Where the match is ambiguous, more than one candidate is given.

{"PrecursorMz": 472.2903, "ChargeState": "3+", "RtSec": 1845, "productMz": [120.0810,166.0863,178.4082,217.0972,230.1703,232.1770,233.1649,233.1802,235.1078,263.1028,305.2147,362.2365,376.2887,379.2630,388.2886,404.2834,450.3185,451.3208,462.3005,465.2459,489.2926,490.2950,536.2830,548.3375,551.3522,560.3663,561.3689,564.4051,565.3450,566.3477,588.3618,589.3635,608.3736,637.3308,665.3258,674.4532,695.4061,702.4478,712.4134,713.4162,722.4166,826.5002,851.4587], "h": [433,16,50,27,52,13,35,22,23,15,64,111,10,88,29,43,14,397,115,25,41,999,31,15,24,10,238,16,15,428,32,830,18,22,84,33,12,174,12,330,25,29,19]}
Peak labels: 120.0810 (F immonium); 235.1078 (FD-CO internal); 263.1028 (FD internal); 305.2147 (tag ion); 362.2365 (b1); 451.3208 (y1); 462.3005 (a2); 490.2950 (b2); 548.3375 (y2-H2O); 561.3689 (a3); 566.3477 (y2); 589.3635 (b3); 674.4532 (a4); 695.4061 (y3-H2O); 702.4478 (b4); 713.4162 (y3); 826.5002 (y4)
Proposed sequence: [+304.2071]-GQVLFDK[+304.2071]
Match probability: 99%
Modifications: a TMTpro tag on the N-terminus and a TMTpro tag on K7
Precursor mass error: +1.0 ppm
Intensity explained: 85%
Measured neutral mass: 1413.849 Da

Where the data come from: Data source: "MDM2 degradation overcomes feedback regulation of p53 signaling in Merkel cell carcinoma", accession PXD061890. The sample was obtained from Homo sapiens. Digestion enzyme: trypsin. Fragmentation was carried out by HCD, with Orbitrap Fusion Lumos as the instrument.